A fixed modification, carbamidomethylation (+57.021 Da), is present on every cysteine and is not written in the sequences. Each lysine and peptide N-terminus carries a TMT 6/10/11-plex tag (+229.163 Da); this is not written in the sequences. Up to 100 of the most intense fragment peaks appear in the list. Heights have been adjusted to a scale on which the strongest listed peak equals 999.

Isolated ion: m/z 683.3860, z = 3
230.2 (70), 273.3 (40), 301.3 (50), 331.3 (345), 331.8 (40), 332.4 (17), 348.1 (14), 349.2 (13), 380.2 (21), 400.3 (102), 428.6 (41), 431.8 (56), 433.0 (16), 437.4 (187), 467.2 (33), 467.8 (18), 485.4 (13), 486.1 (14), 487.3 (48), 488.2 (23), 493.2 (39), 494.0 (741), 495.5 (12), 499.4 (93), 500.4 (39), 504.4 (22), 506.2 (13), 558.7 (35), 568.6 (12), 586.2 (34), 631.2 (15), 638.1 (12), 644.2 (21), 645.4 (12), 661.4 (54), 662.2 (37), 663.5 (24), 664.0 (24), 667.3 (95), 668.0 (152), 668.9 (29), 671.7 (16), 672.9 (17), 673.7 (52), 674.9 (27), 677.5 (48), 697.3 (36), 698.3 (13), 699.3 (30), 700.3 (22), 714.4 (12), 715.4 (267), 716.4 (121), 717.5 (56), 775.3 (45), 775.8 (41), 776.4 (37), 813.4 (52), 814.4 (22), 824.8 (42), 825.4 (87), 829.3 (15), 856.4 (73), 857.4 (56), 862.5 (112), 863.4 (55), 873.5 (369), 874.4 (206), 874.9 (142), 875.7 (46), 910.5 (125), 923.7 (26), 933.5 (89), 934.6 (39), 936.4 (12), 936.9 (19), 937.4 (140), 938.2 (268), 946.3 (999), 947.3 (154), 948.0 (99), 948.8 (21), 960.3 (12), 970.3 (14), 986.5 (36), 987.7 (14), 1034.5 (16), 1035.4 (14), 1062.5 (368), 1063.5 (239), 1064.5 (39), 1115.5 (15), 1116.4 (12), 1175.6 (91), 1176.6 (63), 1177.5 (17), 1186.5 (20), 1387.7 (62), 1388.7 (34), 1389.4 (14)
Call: AVVSEFAEIPDKER [99%]
Molecular formula: C86[13C]8H152N20[15N]2O28; Calculated monoisotopic mass: 2047.1356 Da; Error: +0.3 ppm; Intensity explained: 55%; Protein match: ATP-dependent zinc metalloprotease FtsH (ftsH, B1X3W1); Position in protein: 610-623; Observed mass: 2047.136 Da
Annotation: y3+ at 661.4 | y3++ at 331.3 | y5+ at 873.5 | y5++ at 437.4 | y6+ at 986.5 | y6++ at 494.0 | y8+ at 1186.5 | y9++ at 667.3 | y11++ at 775.3 | y12++ at 825.4 | y13++ at 874.9 | b1+ at 301.3 | b2+ at 400.3 | b3+ at 499.4 | b4+ at 586.2 | b5+ at 715.4 | b6+ at 862.5 | b7+ at 933.5 | b7++ at 467.2 | b8+ at 1062.5 | b9+ at 1175.6 | b11+ at 1387.7 | b13++ at 937.4 | y5-NH3+ at 856.4 | b5-H2O+ at 697.3 | a1+ at 273.3 | b3+ 13C at 500.4 | b5-H2O+ 13C at 698.3 | b5+ 13C at 716.4 | b6+ 13C at 863.4 | b7+ 13C at 934.6 | y6+ 13C at 987.7 | b8+ 13C at 1063.5 | b9+ 13C at 1176.6 | b11+ 13C at 1388.7

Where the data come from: The origin of the sample is Paulinella chromatophora. Sample details: material: cells; channels: 10 differential centrifugation fractions plus whole cell lysate. Digestion: trypsin. MS instrument: Orbitrap Fusion Lumos | fragmentation: CID. Low-resolution MS/MS; allow 0.5 m/z on fragment masses.